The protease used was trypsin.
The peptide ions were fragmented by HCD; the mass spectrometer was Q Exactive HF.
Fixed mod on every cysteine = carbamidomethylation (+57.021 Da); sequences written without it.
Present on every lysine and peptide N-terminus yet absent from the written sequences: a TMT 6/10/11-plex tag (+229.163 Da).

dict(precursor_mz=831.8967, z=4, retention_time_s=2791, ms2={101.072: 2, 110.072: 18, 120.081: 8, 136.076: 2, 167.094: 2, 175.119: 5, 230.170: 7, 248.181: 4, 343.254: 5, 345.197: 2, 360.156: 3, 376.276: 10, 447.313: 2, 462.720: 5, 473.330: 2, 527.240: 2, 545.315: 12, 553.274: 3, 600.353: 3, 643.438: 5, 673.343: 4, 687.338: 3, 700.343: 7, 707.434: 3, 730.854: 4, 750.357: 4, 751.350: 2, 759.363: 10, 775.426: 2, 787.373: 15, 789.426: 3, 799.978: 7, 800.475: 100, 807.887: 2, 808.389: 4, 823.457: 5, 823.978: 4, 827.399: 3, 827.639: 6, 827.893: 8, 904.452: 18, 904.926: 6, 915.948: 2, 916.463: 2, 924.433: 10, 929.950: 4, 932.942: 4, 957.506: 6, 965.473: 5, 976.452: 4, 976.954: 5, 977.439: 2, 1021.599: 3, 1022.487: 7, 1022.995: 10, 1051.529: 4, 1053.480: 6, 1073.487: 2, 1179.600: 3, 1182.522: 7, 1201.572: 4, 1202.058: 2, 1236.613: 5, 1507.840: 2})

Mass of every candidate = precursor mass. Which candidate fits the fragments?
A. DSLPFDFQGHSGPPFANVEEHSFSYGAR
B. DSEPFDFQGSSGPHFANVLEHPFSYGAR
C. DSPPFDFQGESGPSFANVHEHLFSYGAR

A
b and y ions matched in the spectrum: 26 for A, 5 for B and 5 for C.

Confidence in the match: 99%
Labelled peaks: immonium Q at 101.072 | immonium H at 110.072 | immonium F at 120.081 | immonium Y at 136.076 | y1 at 175.119 | whole tag at 230.170 | b1 at 345.197 | int(PFD) at 360.156 | y8++ at 462.720 | y9++ at 527.240 | b3 at 545.315 | y5 at 553.274 | b10++ at 687.338 | y6 at 700.343 | b11++ at 730.854 | b12-H2O++ at 750.357 | b12++ at 759.363 | y7 at 787.373 | b5 at 789.426 | b13++ at 807.887 | prec-H2O++++ at 827.399 | prec-NH3++++ at 827.639 | prec-NH3++++ M+1 at 827.893 | b6 at 904.452 | y8 at 924.433 | b15++ at 929.950 | y17++ at 932.942 | b16++ at 965.473 | y18++ at 976.452 | y18++ M+1 at 976.954 | b17++ at 1022.487 | b17++ M+1 at 1022.995 | b7 at 1051.529 | y9 at 1053.480 | y20++ at 1073.487 | b8 at 1179.600 | y10 at 1182.522 | y22-H2O++ at 1202.058 | b9 at 1236.613